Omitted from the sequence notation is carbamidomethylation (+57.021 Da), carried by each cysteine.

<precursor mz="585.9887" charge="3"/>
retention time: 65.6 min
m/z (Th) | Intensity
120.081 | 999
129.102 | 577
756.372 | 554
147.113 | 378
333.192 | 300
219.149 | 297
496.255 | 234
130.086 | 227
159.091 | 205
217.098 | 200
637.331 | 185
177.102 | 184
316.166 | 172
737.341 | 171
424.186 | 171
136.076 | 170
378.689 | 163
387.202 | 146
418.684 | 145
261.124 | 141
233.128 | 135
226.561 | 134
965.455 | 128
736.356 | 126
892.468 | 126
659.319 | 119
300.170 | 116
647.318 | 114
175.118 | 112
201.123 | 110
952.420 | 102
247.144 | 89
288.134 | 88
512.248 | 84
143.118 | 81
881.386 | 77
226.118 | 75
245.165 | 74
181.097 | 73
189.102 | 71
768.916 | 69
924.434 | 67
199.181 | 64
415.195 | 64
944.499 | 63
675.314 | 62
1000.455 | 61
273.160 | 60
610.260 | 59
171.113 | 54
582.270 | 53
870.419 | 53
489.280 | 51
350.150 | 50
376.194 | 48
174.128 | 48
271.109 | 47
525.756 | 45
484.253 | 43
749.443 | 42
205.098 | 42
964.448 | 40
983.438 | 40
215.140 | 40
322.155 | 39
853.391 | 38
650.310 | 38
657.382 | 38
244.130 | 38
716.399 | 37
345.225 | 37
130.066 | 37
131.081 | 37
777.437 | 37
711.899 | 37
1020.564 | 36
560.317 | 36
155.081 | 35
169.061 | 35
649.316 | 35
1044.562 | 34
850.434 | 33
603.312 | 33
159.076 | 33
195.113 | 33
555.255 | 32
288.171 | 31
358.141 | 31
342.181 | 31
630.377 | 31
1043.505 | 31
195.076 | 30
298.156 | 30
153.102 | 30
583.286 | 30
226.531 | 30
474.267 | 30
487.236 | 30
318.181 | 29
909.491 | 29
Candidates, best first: {"RFIVGGFDKVYEIGR": "98%"}
Elemental formula: C82H126N22O21; Calculated mass: 1754.9468 Da; Precursor error: -1.4 ppm; Explained intensity: 18%; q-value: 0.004; Residues whose order the peaks leave open: R1-G6, I13-G14
Assignments:
120.081: imm(F)
136.076: imm(Y)
175.118: y(1)
345.225: y(3)
474.267: y(4)
560.317: b(10)(2+)
630.377: b(6)
637.331: y(5)
749.443: a(7)
777.437: b(7)
892.468: b(8)
1020.564: b(9)

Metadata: Source species: Fervidobacterium pennivorans DSM 9078. The study asks which enzymes the thermophilic anaerobe Fervidobacterium pennivorans DSM 9078 uses to degrade chicken feather keratin. Cells were grown with feather or glucose as the sole carbon source, and both the cellular proteome and the exoproteome were analysed by label-free shotgun proteomics. Conditions of this sample: strain: DSM 9078; genome: CP003260. Protein cleavage by trypsin. The data come from Orbitrap Exploris 480.